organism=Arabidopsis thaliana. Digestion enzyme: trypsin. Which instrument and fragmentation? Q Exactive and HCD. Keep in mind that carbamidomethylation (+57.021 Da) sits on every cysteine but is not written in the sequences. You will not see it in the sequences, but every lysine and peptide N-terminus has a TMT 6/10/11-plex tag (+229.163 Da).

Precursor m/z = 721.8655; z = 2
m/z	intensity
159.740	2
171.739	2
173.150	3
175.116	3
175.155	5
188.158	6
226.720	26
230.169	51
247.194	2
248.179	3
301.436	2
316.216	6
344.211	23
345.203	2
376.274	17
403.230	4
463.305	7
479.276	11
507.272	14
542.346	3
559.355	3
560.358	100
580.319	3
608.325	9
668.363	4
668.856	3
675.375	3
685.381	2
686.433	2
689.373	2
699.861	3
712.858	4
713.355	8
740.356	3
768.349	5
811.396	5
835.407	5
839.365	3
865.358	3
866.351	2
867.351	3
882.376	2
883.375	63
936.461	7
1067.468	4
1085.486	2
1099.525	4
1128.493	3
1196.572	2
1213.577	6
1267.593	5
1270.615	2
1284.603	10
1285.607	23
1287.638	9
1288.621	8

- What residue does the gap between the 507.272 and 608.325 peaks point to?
  A difference of 101.053 is observed; it matches threonine (T), residue mass 101.048.

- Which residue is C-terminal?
  Lysine, symbol K.

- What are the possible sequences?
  {"NYTCDPSK": "near certain, 99%"}

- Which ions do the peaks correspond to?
  y1 +K	376.274
y2 +S	463.305
y3 +P	560.358
y4 +D	675.375
y5 +C	835.407
y6 +T	936.461
y7 +Y	1099.525
b1 +N	344.211
b2 +Y	507.272
b3 +T	608.325
b4 +C	768.349
b5 +D	883.375
b7 +PS	1067.468
y3-H2O	542.346
b5-H2O	865.358
b5-NH3	866.351
a1	316.216
a2	479.276
a3	580.319
a4	740.356
precursor-H2O++	712.858
precursor-NH3++	713.355
cleaved tag	230.169
b5-NH3 isotope	867.351

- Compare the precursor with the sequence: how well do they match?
  A theoretical m/z of 721.8711 puts the error at -7.8 ppm.

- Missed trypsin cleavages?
  Count: 0.

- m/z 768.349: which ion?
  mz=768.349; ion=b4; description=the first 4 residues (NYTC), charge 1+

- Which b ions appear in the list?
  b1, b2, b3, b4, b5 and b7.